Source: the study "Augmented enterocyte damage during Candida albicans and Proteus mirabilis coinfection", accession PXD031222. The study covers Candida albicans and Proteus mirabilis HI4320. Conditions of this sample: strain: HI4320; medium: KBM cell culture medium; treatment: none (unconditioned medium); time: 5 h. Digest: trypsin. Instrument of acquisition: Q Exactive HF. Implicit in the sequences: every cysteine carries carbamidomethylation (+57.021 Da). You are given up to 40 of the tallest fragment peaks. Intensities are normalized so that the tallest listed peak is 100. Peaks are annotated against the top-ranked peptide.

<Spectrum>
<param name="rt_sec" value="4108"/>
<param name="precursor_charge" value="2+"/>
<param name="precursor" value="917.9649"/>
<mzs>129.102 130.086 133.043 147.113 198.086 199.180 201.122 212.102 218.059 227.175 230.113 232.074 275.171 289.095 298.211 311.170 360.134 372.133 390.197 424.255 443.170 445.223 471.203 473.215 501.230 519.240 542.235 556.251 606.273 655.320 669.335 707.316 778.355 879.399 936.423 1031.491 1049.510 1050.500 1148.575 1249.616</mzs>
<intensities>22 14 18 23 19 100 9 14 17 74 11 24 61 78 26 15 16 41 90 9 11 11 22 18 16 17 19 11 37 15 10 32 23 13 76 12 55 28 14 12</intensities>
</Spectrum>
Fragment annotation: y1 +K (147.113), y3 +GA (275.171), y4 +N(deam) (390.197), y5 +E (519.240), y6 +S (606.273), y7 +T (707.316), y8 +A (778.355), y9 +T (879.399), y10 +G (936.423), y11 +I (1049.510), y12 +V (1148.575), y13 +T (1249.616), b2 +LI (227.175), b3 +A (298.211), y1-H2O (129.102), y1-NH3 (130.086), y2-NH3 (201.122), y5-H2O (501.230), y11-H2O (1031.491), b7-H2O (669.335), a2 (199.180), int(GAT-H2O) (212.102), int(CG) (218.059), int(GAT) (230.113), int(AC) (232.074), int(ACG) (289.095), int(ACGA) (360.134), immonium C(cam) (133.043)
Assignment: LIACGATVIGTATSEN(deam)GAK
Reliability: 99%
Mods: deamidation on N16
Molecular formula: C76H131N21O29S
Calculated monoisotopic mass: 1833.9142 Da
Precursor error: +0.6 ppm
Intensity explained: 81%
Cleavages seen: 14 of 18
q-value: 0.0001
Source protein: 3-oxoacyl-[acyl-carrier-protein] reductase (fabG, B4ETC9)
Residues: 25-43
Taxon: Proteus mirabilis
Measured neutral mass: 1833.915 Da
Residues whose order the peaks leave open: C4-A6, G17-A18